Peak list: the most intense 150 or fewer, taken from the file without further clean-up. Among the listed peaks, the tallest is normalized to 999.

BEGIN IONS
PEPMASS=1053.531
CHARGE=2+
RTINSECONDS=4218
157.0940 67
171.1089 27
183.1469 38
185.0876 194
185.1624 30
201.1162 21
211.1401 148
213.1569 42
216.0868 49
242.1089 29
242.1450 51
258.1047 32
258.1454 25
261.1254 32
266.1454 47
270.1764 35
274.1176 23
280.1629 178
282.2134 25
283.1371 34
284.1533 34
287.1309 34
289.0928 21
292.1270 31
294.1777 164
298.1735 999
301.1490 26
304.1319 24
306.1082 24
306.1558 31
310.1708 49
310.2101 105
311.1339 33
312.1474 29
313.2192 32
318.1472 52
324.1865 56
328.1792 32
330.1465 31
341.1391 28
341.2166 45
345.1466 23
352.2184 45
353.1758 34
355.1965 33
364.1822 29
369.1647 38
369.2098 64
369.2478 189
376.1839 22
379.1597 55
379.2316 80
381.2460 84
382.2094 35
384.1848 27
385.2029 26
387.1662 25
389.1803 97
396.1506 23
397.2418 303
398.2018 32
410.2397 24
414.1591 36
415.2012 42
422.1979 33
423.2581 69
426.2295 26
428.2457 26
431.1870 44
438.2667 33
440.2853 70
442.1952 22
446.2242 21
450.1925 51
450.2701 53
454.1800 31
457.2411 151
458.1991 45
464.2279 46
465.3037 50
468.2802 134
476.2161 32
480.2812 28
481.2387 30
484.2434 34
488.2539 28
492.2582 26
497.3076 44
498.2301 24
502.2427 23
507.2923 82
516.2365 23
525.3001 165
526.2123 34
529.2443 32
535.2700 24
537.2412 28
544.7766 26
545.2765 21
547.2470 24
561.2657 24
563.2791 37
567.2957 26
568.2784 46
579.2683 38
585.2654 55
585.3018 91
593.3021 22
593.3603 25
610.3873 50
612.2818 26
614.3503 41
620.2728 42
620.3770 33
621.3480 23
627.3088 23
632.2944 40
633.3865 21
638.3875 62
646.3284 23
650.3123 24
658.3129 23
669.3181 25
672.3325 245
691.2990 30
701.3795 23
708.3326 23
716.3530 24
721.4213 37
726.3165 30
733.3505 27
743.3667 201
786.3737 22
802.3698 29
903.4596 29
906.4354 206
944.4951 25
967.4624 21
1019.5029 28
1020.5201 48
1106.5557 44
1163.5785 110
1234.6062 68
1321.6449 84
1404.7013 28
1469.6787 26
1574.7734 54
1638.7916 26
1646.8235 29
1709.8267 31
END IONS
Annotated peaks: 294.1777 -> y2, 457.2411 -> y3, 585.3018 -> y4, 672.3325 -> y5, 743.3667 -> y6, 906.4354 -> y7, 1019.5029 -> y8, 1106.5557 -> y9, 1163.5785 -> y10, 1234.6062 -> y11, 1321.6449 -> y12, 1638.7916 -> y15, 1709.8267 -> y16, 298.1735 -> b3, 397.2418 -> b4, 468.2802 -> b5, 525.3001 -> b6, 638.3875 -> b7, 568.2784 -> y4-NH3, 726.3165 -> y13-NH3^2, 1574.7734 -> y15-CH4SO, 280.1629 -> b3-H2O, 379.2316 -> b4-H2O, 450.2701 -> b5-H2O, 507.2923 -> b6-H2O, 620.3770 -> b7-H2O, 721.4213 -> b8-CH4SO, 157.0940 -> a2, 270.1764 -> a3, 369.2478 -> a4, 440.2853 -> a5, 497.3076 -> a6, 610.3873 -> a7, 185.1624 -> LV-CO internal, 213.1569 -> LV internal, 258.1454 -> GSL internal, 261.1254 -> LM(+15.99) internal, 292.1270 -> QY internal, 306.1082 -> M(+15.99)SA internal, 310.2101 -> PLV internal, 318.1472 -> GLM(+15.99) internal, 341.2166 -> LVAG internal, 379.1597 -> SQY internal, 381.2460 -> PLVA internal, 438.2667 -> PLVAG internal
Peptide call: SPLVAGLM(+15.99)SAGSLYASQYFK [firm, 99%]
PTMs: oxidation on M8; Calculated mass: 2105.0503 Da; Explained intensity: 56%; Measured neutral mass: 2105.047 Da

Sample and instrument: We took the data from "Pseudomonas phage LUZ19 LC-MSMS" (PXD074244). The sample was obtained from Pseudomonas phage LUZ19. Proteomic characterisation of purified virions of the lytic Pseudomonas aeruginosa phage LUZ19, done alongside cryo-electron microscopy of the virion structure and cryo-electron tomography of its attachment to host cells. A single sample was analysed to identify the virion proteins. Digestion: trypsin. Spectrometer: impact II.